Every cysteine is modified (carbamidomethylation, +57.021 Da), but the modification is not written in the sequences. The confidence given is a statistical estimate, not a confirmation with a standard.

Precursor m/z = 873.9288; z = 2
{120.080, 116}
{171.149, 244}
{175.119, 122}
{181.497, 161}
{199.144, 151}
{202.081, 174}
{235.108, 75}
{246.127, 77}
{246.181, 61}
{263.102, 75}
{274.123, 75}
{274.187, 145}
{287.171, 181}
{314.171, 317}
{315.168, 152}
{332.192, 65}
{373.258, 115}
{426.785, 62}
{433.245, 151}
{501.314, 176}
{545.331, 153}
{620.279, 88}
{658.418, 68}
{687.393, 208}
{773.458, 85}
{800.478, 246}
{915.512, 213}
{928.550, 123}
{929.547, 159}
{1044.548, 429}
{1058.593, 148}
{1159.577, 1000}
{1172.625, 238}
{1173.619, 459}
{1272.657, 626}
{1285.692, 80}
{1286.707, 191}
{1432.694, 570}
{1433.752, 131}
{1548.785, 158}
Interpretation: SGGLCLDEDLWQVVR (0.99)
Precursor error: +1.4 ppm
Cleavages seen: 12 of 14
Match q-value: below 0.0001
Order not fixed by the main ion series: S1-G3
Annotated peaks: 1159.577: y9, 1272.657: y10, 1432.694: y11, 1044.548: y8, 800.478: y6, 171.149: internal VV-CO, 915.512: y7, 687.393: y5, 287.171: a4, 501.314: y4, 202.081: b3, 315.168: b4, 199.144: internal VV, 274.187: y2, 175.119: y1, 373.258: y3, 246.127: internal LC-CO, 274.123: internal LC

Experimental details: The sample was obtained from Toxoplasma gondii ME49. The sample: strain: ME49; extract: in-gel tryptic digest. Cleavage enzyme: trypsin. What were the spectra measured on? Orbitrap Eclipse.